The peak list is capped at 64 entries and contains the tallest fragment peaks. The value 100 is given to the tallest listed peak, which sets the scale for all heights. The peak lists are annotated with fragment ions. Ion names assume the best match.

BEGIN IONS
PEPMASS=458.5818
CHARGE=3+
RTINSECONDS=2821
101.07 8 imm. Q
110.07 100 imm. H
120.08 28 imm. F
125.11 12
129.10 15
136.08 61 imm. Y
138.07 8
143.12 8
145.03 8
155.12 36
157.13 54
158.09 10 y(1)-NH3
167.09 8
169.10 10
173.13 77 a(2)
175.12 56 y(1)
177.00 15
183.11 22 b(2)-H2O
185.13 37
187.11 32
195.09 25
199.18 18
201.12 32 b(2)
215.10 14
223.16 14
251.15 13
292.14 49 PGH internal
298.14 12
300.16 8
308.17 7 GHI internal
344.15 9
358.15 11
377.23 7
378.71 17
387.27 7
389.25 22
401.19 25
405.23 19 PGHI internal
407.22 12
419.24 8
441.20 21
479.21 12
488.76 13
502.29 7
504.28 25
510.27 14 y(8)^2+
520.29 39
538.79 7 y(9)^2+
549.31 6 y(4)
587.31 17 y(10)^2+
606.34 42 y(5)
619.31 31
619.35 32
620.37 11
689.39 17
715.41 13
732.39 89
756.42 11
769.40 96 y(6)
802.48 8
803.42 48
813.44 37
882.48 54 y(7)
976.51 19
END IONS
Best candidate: LSPGHIYGFQVR, secure
Modified residues: none
Elemental formula: C64H96N18O16
Monoisotopic mass: 1372.7252 Da
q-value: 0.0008
Residues whose order the peaks leave open: L1-S2, F9-V11

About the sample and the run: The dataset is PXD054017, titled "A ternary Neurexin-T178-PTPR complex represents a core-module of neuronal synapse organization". Species listed for the study: Mus musculus and Rattus norvegicus. Multi-epitope affinity purifications with many antibodies against synaptic proteins, using solubilized mouse brain membranes, were analysed by label-free MS to map trans-synaptic protein networks; IgG and target-knockout APs serve as negative controls. Knockdown of the tetraspanin T178B in cultured neurons tested its role in the Neurexin-T178-PTPR core module. Experimental condition: genotype: T178B knockdown (shRNA); treatment: affinity purification with anti-PTPRS; method: Q Exactive HF-X, HCD top25. Enzyme used for proteolysis: trypsin.